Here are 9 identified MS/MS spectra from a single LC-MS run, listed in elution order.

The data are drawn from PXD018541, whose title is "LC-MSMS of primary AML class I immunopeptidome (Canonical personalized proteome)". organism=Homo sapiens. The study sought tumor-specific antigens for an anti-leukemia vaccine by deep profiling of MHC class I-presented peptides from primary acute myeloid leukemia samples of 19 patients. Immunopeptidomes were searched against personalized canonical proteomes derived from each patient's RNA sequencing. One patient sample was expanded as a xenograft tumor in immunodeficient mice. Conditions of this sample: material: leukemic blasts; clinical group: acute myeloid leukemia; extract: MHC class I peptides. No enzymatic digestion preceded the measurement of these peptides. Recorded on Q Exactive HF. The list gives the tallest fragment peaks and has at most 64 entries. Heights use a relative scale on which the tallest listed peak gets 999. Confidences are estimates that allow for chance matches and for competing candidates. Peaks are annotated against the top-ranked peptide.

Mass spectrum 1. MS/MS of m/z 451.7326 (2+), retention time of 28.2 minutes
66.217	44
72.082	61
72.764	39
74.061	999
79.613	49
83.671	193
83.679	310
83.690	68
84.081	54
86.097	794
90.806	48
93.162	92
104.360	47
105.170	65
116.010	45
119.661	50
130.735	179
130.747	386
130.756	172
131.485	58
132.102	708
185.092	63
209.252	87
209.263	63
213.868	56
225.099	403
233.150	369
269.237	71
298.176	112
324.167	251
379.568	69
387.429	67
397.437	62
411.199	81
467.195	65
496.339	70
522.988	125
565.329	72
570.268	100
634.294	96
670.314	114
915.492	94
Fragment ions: y1 (132.102) | y2 (233.150) | b2 (225.099) | b3 (324.167) | b4 (411.199) | b7 (670.314) | immonium V (72.082) | immonium T (74.061) | immonium L/I (86.097)
Assignment: SHVSGTTTL
Conf.: very strong, 99%
Cleavages seen: 5 of 8; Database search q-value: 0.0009; From protein: Ubiquitin carboxyl-terminal hydrolase 22 (USP22, Q9UPT9); Taxon: Homo sapiens

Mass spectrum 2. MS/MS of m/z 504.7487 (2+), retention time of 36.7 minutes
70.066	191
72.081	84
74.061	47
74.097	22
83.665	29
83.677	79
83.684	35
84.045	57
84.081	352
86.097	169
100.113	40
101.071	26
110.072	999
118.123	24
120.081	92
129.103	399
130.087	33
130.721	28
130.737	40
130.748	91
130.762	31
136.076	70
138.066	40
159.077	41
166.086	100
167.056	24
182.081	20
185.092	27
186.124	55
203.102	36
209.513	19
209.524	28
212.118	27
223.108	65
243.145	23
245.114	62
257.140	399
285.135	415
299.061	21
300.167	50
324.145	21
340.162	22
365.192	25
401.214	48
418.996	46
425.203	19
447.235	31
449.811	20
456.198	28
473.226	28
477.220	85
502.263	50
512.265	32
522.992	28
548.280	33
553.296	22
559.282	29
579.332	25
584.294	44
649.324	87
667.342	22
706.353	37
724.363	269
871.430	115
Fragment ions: y1 (166.086) | y2 (223.108) | y4 (425.203) | y5 (553.296) | y7 (667.342) | y8 (724.363) | y9 (871.430) | b2 (285.135) | b5 (456.198) | b6 (584.294) | y8-H2O (706.353) | b3-H2O (324.145) | a2 (257.140) | int TG (159.077) | int TT-H2O (185.092) | int GK (186.124) | int TT (203.102) | int GGK (243.145) | int GGGK (300.167) | immonium T (74.061) | immonium K-NH3 (84.081) | immonium H (110.072) | immonium F (120.081)
Assignment: HFGGGKTTGF
Conf.: very strong, 99%
Cleavages seen: 7 of 9; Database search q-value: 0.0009; From protein: Small ribosomal subunit protein eS24 (RPS24, P62847); Taxon: Homo sapiens

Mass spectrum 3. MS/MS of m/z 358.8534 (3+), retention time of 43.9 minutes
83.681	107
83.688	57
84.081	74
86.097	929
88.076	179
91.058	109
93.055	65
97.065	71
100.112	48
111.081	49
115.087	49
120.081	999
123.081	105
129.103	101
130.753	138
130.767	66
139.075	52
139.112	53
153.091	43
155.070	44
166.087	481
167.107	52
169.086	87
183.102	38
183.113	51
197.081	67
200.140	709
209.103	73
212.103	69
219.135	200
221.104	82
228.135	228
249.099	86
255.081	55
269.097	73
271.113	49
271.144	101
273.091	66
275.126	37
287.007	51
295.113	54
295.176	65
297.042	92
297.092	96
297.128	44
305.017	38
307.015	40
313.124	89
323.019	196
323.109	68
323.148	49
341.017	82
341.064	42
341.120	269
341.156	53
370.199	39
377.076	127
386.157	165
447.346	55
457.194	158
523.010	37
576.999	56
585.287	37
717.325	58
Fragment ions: y1 (166.087) | b2 (249.099) | b3 (386.157) | b4 (457.194) | b5 (585.287) | a2 (221.104) | immonium K-NH3 (84.081) | immonium L/I (86.097) | immonium F (120.081)
Assignment: [Gln->pyro-Glu]-QHHAKPNIF
Conf.: very strong, 98%
Cleavages seen: 5 of 8; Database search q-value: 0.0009

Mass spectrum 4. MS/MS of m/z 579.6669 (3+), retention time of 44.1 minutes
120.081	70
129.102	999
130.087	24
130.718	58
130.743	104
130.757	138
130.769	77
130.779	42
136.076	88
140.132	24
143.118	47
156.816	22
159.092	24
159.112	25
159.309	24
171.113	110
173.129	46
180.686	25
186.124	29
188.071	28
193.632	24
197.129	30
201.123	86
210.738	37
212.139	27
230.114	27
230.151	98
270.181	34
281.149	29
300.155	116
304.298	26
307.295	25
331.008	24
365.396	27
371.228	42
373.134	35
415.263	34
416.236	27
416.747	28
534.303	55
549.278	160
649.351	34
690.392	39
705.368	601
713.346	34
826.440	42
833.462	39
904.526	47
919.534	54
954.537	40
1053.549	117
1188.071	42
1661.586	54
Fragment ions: y4 (549.278) | y6 (705.368) | y7 (833.462) | y9 (1053.549) | b2 (171.113) | b3 (270.181) | b4 (371.228) | b9 (904.526) | a2 (143.118) | int TKGK (415.263) | immonium Y (136.076) | immonium W (159.092)
Assignment: IGVTKGKGYKGVTSRW
Conf.: strong, 90%
Cleavages seen: 7 of 15; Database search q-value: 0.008; From protein: Large ribosomal subunit protein uL3 (RPL3, P39023); Taxon: Homo sapiens

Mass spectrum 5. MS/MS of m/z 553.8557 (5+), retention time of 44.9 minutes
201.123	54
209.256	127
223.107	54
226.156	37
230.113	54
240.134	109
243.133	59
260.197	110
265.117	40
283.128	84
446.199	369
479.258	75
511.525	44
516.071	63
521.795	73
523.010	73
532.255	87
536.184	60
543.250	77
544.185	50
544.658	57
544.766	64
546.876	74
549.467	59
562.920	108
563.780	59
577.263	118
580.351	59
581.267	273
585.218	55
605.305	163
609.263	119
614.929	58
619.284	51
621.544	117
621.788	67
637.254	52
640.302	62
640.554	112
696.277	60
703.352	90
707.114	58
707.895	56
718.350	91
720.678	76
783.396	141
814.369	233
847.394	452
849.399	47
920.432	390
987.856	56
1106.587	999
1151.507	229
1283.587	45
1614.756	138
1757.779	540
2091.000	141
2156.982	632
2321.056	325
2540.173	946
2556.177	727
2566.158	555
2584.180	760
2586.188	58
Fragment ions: y2 (283.128) | y6 (814.369) | y10++ (621.788) | y13 (1614.756) | y14+++ (577.263) | y18 (2156.982) | b4 (446.199) | b5 (609.263) | b10 (1151.507) | b14+++ (562.920) | b15 (1757.779) | b22 (2584.180) | y2-H2O (265.117) | b22-H2O (2566.158) | b22-H2O++ (1283.587) | a5 (581.267) | a22 (2556.177) | int PSSRD (543.250)
Assignment: SSRDYPSSRDTRDYAPPPRDYTY
Conf.: strong, 90%
Cleavages seen: 10 of 22; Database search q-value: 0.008

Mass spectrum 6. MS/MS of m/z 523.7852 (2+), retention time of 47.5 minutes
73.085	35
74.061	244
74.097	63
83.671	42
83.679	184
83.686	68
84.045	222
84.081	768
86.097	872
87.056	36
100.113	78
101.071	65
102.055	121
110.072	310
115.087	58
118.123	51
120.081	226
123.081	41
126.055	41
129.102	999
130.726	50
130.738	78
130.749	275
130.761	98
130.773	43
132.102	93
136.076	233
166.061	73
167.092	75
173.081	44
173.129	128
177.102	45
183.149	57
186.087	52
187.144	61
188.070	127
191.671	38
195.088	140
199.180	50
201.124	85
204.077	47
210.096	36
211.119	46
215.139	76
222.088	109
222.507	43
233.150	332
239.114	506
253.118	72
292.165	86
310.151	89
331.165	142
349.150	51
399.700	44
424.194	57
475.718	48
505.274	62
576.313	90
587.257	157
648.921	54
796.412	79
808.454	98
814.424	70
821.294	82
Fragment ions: y1 (132.102) | y2 (233.150) | y7 (808.454) | b2 (239.114) | b3 (310.151) | b4 (424.194) | b5 (587.257) | b7 (814.424) | y2-H2O (215.139) | b7-H2O (796.412) | a1 (74.061) | a2 (211.119) | int ANY (349.150) | int NYKV (505.274) | immonium K-NH3 (84.081) | immonium L/I (86.097) | immonium N (87.056) | immonium H (110.072) | immonium Y (136.076)
Assignment: THANYKVTL
Conf.: very strong, 99%
Cleavages seen: 6 of 8; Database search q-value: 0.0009; From protein: Huntingtin (HTT, P42858); Taxon: Homo sapiens

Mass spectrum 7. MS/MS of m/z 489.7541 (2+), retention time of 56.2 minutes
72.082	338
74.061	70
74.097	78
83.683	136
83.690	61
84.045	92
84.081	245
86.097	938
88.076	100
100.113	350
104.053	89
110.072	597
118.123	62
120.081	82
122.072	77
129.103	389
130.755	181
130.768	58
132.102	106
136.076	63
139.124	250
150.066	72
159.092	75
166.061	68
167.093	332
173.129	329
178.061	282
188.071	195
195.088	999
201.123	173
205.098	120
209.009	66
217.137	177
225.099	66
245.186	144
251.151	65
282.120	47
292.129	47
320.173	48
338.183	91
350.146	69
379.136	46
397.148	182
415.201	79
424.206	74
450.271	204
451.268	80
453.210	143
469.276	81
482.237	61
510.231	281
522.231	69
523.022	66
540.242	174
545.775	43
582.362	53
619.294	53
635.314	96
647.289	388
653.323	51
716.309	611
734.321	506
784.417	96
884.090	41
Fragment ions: y1 (132.102) | y2 (245.186) | y4 (469.276) | y5 (582.362) | y7 (784.417) | b2 (195.088) | b3 (282.120) | b4 (397.148) | b5 (510.231) | b6 (647.289) | b7 (734.321) | b8++ (424.206) | y4-H2O (451.268) | b4-H2O (379.136) | b7-H2O (716.309) | b8-H2O++ (415.201) | a2 (167.093) | a5 (482.237) | a6 (619.294) | int SL-CO (173.129) | int SL (201.123) | int HS (225.099) | int IH (251.151) | int IHS-H2O (320.173) | int IHS (338.183) | int HSDI (453.210) | immonium L/I (86.097) | immonium H (110.072)
Assignment: GHSDIHSLL
Conf.: very strong, 99%
Cleavages seen: 7 of 8; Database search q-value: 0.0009; From protein: Transcription factor 12 (TCF12, Q99081); Taxon: Homo sapiens

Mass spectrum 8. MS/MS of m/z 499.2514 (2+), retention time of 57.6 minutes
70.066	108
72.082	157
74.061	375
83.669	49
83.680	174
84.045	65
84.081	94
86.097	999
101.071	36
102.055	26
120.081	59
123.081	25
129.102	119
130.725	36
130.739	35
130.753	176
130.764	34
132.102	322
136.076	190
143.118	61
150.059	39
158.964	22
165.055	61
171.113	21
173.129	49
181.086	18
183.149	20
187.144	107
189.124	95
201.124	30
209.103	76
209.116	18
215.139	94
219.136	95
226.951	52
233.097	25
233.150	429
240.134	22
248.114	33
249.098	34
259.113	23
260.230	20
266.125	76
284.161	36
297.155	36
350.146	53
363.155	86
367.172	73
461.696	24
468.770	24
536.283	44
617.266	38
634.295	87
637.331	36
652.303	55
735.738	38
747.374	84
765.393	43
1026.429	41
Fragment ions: y1 (132.102) | y2 (189.124) | b2 (209.103) | b5 (536.283) | b6 (637.331) | y2-H2O (171.113) | immonium V (72.082) | immonium T (74.061) | immonium L/I (86.097)
Assignment: AHVDLTGDGL
Conf.: very strong, 98%
Cleavages seen: 5 of 9; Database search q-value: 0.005; From protein: KICSTOR complex protein kaptin (KPTN, Q9Y664); Taxon: Homo sapiens

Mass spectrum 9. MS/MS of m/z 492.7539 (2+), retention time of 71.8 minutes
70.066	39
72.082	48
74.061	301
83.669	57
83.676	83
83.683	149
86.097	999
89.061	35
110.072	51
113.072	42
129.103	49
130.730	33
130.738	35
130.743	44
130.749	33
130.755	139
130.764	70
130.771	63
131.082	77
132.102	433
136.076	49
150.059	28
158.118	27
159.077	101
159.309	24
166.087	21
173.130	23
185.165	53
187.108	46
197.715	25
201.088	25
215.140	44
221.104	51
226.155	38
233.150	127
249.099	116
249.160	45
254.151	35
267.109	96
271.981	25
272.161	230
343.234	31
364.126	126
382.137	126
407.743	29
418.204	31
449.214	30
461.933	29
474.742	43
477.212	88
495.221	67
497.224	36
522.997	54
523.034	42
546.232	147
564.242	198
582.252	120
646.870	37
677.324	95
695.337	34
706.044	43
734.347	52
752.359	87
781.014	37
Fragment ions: y1 (132.102) | y2 (233.150) | b2 (267.109) | b3 (382.137) | b4 (495.221) | b5 (582.252) | b6 (695.337) | b7 (752.359) | y2-H2O (215.140) | y3-H2O (272.161) | b2-H2O (249.099) | b3-H2O (364.126) | b4-H2O (477.212) | b5-H2O (564.242) | b6-H2O (677.324) | b7-H2O (734.347) | b8-H2O++ (418.204) | int GT-CO (131.082) | int GT (159.077) | immonium T (74.061) | immonium L/I (86.097) | immonium H (110.072)
Assignment: EHDLSLGTL
Conf.: very strong, 99%
Cleavages seen: 7 of 8; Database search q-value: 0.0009; From protein: GEM-interacting protein (GMIP, Q9P107); Taxon: Homo sapiens